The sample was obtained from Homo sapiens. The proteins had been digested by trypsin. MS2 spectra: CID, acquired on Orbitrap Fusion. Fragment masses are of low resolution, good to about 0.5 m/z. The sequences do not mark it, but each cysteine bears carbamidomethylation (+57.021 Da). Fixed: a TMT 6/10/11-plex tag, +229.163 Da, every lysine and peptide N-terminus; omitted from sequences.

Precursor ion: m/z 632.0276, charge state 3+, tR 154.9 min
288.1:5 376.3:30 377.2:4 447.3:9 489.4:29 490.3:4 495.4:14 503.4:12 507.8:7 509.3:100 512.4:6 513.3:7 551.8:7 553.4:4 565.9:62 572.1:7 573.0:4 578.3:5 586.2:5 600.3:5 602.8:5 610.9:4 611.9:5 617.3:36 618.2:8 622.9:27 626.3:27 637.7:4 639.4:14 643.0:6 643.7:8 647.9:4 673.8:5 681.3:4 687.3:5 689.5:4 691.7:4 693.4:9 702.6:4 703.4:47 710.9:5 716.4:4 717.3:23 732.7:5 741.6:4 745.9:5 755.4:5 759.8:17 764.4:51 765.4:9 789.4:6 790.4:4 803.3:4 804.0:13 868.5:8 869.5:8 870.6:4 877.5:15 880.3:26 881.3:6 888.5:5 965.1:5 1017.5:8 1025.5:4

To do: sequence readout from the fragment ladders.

The precursor is at m/z 632.0276, its charge is 3+, and its neutral mass is 1893.061 Da.

y-ion series, C-terminus onward, starting at 19.018 (water plus a proton):
y1 376.3: +357.3 = K(+229.16)
y2 489.4: +113.1 = L/I
y3 617.3: +127.9 = Q
y4 764.4: +147.1 = F
y5 877.5: +113.1 = L/I
Step from the final y ion to the whole peptide (MH+): 1016.6 = a stretch that the mass alone does not identify

b ions, from the N-terminus, starting at a proton (1.007):
b? 586.2: +585.2 = a stretch that the mass alone does not identify
b? 717.3: +131.1 = M
b? 880.3: +163.0 = Y
b? 1017.5: +137.2 = H

Result: [585.2]MYHLFQLK, incomplete where a mass is shown. I and L are not distinguished.

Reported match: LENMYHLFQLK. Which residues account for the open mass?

585.2: [+229.1629]-LEN, 585.333 by calculation
The whole peptide comes to 1893.059 Da, against 1893.061 measured.

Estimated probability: 0.99
Fragment annotation: 376.3 [y(1)], 489.4 [y(2)], 617.3 [y(3)], 764.4 [y(4)], 877.5 [y(5)], 507.8 [y(6)++], 586.2 [b(3)], 717.3 [b(4)], 880.3 [b(5)], 1017.5 [b(6)], 509.3 [b(6)++], 565.9 [b(7)++], 639.4 [b(8)++], 703.4 [b(9)++], 759.8 [b(10)++], 600.3 [y(3)-NH3], 626.3 [precursor-H2O+++], 377.2 [y(1) isotope], 490.3 [y(2) isotope], 618.2 [y(3) isotope], 765.4 [y(4) isotope], 881.3 [b(5) isotope]